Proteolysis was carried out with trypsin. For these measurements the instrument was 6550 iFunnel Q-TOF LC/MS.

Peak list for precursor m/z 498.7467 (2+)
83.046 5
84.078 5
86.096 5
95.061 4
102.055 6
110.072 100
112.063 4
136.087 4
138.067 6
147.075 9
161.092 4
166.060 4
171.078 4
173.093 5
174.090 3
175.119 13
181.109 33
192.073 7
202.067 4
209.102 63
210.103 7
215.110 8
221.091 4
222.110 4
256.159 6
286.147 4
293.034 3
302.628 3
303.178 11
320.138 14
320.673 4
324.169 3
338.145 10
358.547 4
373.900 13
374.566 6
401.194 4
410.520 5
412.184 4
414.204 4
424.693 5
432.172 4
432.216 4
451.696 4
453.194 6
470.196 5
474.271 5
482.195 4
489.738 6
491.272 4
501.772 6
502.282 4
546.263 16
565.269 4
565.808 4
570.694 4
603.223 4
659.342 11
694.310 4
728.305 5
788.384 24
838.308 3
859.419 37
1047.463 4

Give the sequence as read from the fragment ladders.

A precursor at m/z 498.7467 with charge 2+ means a neutral mass of 995.479 Da.

The y ladder begins at 19.018 (water plus a proton) and is read from the C-terminus:
y1 175.119: +156.101 = R
y ion 303.178: +128.059 = a gap that fits Q, or A + G (order open)
y ion 432.216: +129.038 = E
y ion 546.263: +114.047 = N
y ion 659.342: +113.079 = L/I
y ion 788.384: +129.042 = E
y ion 859.419: +71.035 = A
Last y -> MH+ (whole peptide): 137.07 = H

Beginning at a proton (1.007), read the b ions from the N-terminus:
b2 209.102: +208.095 = a gap that fits A + H (order open)
b3 338.145: +129.043 = E
b5 565.269: +227.124 = a gap that fits A + R, or L/I + N, or Q + V (order open)
b6 694.310: +129.041 = E
Going from the last b ion to the whole peptide (MH+ minus water): 284.17 = a gap that fits Q + R (order open)

The steps fix HAELNE<gap 128.059>R, where a mass stands for residues that they leave open. L is written for L/I.

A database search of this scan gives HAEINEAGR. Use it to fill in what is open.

AG accounts for the 128.059 gap (calc. 128.059).
Peptide mass: 995.478 Da (calculated).

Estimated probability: 0.99
Peaks accounted for: 86.096 = Imm-L/I; 102.055 = Imm-E; 110.072 = Imm-H; 175.119 = y(1); 181.109 = a(2); 209.102 = b(2); 210.103 = b(2) iso1; 215.110 = y(2)-17; 286.147 = y(3)-17; 303.178 = y(3); 320.138 = b(3)-18; 338.145 = b(3); 414.204 = y(4)-18; 432.216 = y(4); 489.738 = prec-18^2; 546.263 = y(5); 565.269 = b(5); 659.342 = y(6); 694.310 = b(6); 788.384 = y(7); 859.419 = y(8)